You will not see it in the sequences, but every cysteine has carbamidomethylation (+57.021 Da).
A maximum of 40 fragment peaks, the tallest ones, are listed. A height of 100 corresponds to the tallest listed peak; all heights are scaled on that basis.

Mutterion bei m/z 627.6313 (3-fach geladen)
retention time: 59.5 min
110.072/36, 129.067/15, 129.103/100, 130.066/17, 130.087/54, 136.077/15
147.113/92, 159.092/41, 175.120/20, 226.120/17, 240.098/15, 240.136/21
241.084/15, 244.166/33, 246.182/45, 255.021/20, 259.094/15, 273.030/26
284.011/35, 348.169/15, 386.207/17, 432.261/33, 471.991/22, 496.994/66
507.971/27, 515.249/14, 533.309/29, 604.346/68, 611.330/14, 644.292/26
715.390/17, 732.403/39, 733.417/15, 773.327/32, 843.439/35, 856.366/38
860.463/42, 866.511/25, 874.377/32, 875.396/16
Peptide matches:
1) KQEEEETM(ox)QQATWVK (secure, 99%)
Mass error: +5.2 ppm
Explained intensity: 63%
Cleavages seen: 12 of 14
From protein: Nucleosome-remodeling factor subunit BPTF (BPTF, Q12830)
Protein positions: 995-1009
Measured neutral mass: 1879.872 Da
Residues the ladder does not order: K1-E3
Marked peaks:
110.072/36 ?, 129.067/15 ?, 129.103/100 y1-H2O, 130.066/17 ?, 130.087/54 y1-NH3, 136.077/15 ?
147.113/92 y1, 159.092/41 immonium W, 175.120/20 ?, 226.120/17 ?, 240.098/15 ?, 240.136/21 b2-NH3
241.084/15 EE-H2O internal, 244.166/33 ?, 246.182/45 y2, 255.021/20 ?, 259.094/15 EE internal, 273.030/26 ?
284.011/35 ?, 348.169/15 ?, 386.207/17 b3, 432.261/33 y3, 471.991/22 ?, 496.994/66 ?
507.971/27 ?, 515.249/14 b4, 533.309/29 y4, 604.346/68 y5, 611.330/14 ?, 644.292/26 b5
715.390/17 ?, 732.403/39 y6, 733.417/15 ?, 773.327/32 b6, 843.439/35 y7-NH3, 856.366/38 b7-H2O
860.463/42 y7, 866.511/25 ?, 874.377/32 b7, 875.396/16 ?

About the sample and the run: Sample from Homo sapiens. Conditions of this sample: strain: HEK293T; material: cells; method: Q Exactive, data-dependent MS/MS. The proteins had been digested by trypsin. Fragmentation | HCD.